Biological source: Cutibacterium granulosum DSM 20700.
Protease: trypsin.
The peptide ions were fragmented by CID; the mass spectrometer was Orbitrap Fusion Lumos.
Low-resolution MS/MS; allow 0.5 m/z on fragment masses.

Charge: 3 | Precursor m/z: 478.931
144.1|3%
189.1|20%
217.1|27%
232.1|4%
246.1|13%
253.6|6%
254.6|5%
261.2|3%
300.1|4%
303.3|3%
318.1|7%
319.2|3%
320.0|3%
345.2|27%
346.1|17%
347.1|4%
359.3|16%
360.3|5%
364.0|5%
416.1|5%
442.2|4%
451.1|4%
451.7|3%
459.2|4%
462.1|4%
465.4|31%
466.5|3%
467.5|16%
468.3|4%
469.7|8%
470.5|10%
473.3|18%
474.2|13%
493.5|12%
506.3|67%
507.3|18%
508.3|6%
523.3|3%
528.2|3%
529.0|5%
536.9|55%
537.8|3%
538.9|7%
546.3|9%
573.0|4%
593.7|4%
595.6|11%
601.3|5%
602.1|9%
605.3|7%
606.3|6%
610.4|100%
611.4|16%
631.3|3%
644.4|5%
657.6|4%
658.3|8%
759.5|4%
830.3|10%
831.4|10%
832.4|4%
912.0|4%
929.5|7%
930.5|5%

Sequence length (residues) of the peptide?
Residues: 13.

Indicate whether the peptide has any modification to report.
No, nothing to report.

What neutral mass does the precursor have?
1433.771 Da, i.e. (m/z − 1.00728) × 3.

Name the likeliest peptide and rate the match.
KAEIMADAVFLAR (0.99)

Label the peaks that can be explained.
m/z 246.1: y2
m/z 253.6: y4++
m/z 359.3: y3
m/z 360.3: y3 isotope
m/z 442.2: b4
m/z 465.4: b9++
m/z 473.3: precursor-H2O+++
m/z 506.3: y4
m/z 507.3: y4 isotope
m/z 538.9: b10++
m/z 595.6: b11++
m/z 605.3: y5
m/z 644.4: b6
m/z 759.5: b7
m/z 830.3: b8
m/z 929.5: b9
m/z 930.5: b9 isotope

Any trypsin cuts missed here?
The chain stayed uncut after K1, which makes 1.

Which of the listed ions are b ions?
b4, b6, b7, b8, b9, b10 and b11.

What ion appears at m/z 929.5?
That's b9 at m/z 929.5, in other words the first 9 residues (KAEIMADAV), charge 1+.